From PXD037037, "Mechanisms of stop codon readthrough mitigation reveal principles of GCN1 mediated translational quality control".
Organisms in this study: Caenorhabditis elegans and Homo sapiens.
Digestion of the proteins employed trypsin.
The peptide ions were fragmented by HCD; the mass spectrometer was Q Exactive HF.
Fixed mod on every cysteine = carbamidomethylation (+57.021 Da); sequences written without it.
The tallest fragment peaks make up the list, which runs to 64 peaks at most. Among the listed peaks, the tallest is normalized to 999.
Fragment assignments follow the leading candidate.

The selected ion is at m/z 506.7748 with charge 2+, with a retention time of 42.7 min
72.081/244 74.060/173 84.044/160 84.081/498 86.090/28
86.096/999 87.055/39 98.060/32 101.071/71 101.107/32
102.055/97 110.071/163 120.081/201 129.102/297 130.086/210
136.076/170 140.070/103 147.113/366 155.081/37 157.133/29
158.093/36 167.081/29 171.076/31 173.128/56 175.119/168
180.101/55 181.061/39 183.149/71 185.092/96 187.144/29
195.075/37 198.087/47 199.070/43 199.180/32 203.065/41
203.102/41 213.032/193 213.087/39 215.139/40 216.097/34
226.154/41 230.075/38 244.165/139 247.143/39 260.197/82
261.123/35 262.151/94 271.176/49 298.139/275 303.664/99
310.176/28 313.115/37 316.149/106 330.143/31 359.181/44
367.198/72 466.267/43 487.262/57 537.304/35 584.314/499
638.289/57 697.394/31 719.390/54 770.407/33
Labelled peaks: [(175.12, "y1+ +R"), (262.15, "y2+ +S"), (487.26, "y4+ +PQ"), (584.31, "y5+ +P"), (697.39, "y6+ +I"), (203.07, "b2+ +DS"), (316.15, "b3+ +L"), (158.09, "y1-NH3+"), (298.14, "b3-H2O+"), (84.04, "imm Q-NH3"), (86.10, "imm L/I"), (101.07, "imm Q")]
Top candidate: DSLIPPQSR
Reliability: 98%
Mods: none | Elemental formula: C43H73N13O15 | Error: +0.1 ppm | Share of listed intensity explained: 36% | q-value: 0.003 | From protein: LEM domain-containing protein 2 (LEMD2, Q8NC56) | Position in protein: 446-454 | Taxon: Homo sapiens | Measured neutral mass: 1011.535 Da | Residues the ladder does not order: D1-S2, P6-Q7